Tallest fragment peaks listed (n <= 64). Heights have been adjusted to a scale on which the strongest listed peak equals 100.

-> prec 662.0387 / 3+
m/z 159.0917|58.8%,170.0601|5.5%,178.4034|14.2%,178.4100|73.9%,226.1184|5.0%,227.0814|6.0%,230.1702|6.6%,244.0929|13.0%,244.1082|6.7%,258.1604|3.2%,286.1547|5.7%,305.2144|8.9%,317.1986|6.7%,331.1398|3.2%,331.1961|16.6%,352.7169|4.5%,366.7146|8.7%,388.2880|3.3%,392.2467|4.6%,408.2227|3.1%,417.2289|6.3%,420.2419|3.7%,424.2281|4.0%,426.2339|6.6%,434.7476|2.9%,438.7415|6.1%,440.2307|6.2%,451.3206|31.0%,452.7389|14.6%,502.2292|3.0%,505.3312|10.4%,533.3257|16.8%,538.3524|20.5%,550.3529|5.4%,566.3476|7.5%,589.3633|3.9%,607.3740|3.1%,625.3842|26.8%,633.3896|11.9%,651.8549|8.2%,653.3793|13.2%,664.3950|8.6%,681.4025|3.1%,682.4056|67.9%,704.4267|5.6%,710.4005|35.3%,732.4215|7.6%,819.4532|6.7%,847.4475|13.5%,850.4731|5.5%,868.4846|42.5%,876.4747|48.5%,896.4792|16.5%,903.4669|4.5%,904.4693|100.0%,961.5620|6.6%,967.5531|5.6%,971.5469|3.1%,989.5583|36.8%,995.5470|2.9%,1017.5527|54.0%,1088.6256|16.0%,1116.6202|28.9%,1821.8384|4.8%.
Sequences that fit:
- (tmtpro)-S(fo)IQADGLVWGSSK(tmtpro) | outside chance
Observed mass: 1983.094 Da
Ions assigned: immonium W (159.0917), ADG internal (244.0929), WG internal (244.1082), VW-CO internal (258.1604), VW internal (286.1547), cleaved tag (305.2144), WGS internal (331.1398), a1 (392.2467), b1 (420.2419), y5-NH3²⁺ (426.2339), y5²⁺ (434.7476), y1 (451.3206), a2 (505.3312), b2 (533.3257), y2 (538.3524), y3-H2O (607.3740), y3 (625.3842), a3 (633.3896), y4-H2O (664.3950), y4 (682.4056), a4 (704.4267), b4 (732.4215), a5 (819.4532), b5 (847.4475), y5-H2O (850.4731), y5 (868.4846), a6 (876.4747), b6 (904.4693), y6 (967.5531), a7 (989.5583), b7 (1017.5527), a8 (1088.6256), b8 (1116.6202)

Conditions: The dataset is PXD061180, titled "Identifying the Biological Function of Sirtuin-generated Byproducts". The sample analysed here came from Homo sapiens. Experimental condition: strain: HCT116; material: cell lysate; extract: soluble fraction after 48-58 °C heat gradient; multiplexed treatments: water control, O-acetyl-ADP-ribose, ADP-ribose, nicotinamide, NAD, AMP (1 mM each). Peptides were generated by digestion with trypsin. How were the spectra acquired? On Orbitrap Fusion Lumos, using HCD.